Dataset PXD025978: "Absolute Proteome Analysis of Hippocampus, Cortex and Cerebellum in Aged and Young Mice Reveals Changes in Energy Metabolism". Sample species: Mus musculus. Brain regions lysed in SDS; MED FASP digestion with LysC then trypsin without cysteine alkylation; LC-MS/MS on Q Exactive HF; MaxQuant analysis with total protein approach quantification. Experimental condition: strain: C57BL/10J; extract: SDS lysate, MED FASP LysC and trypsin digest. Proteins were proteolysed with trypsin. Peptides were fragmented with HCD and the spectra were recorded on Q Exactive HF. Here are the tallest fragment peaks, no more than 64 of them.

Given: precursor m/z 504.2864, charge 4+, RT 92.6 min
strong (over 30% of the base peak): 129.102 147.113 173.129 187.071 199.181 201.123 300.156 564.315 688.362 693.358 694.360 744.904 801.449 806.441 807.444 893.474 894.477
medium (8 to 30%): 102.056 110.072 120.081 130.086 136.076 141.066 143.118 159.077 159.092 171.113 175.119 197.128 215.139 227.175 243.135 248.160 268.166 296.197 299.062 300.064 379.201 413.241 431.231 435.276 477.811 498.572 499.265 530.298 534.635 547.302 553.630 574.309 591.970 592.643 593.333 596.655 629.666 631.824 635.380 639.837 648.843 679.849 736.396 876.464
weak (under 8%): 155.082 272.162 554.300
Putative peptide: LLGELLLDRHNFTIMTK, probability 0.75; alternatively LLGELILDRHNFTIMTK, probability 0.20
Mass alone cannot separate the I and L versions.
Observed mass: 2013.116 Da
Fragment ions (top candidate):
imm E 102.056
imm H 110.072
imm F 120.081
y1-H2O+ 129.102
y1-NH3+ 130.086
y1+ 147.113
a2+ 199.181
b2+ 227.175
y2+ 248.160
int(LGE) 300.156
y3+ 379.201
b4+ 413.241
y13+++ 534.635
y9++ 574.309
y5+ 593.333
y15+++ 596.655
y10++ 631.824
y11-NH3++ 679.849
y11++ 688.362
y12-NH3++ 736.396
y12++ 744.904
y13++ 801.449
y15++ 894.477